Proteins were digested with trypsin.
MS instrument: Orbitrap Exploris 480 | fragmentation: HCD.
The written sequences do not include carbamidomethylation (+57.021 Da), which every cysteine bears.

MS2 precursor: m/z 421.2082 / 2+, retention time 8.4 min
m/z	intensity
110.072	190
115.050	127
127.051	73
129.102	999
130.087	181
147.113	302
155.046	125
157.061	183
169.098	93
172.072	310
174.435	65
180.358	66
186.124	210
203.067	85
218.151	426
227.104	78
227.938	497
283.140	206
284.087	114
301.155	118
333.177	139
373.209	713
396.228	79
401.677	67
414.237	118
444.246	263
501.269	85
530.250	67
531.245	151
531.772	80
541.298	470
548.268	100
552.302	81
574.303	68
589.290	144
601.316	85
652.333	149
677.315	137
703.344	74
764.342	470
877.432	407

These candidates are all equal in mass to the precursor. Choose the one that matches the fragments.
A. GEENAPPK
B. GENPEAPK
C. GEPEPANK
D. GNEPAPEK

D
Matching b and y ions: 1 for A, 3 for B, 1 for C and 5 for D.

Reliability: almost certain, 99%
Peaks accounted for: 129.102 y1-H2O, 130.087 y1-NH3, 147.113 y1, 155.046 b2-NH3, 172.072 b2, 284.087 b3-NH3, 373.209 y3, 444.246 y4, 541.298 y5, 652.333 y6-H2O
Apparently also in the isolation window: SDGKISEQSDAK [z=3] - 203.067 b2, 218.151 y2, 333.177 y3, 501.269 b5, 548.268 y5, 677.315 y6, 764.342 y7, 877.432 y8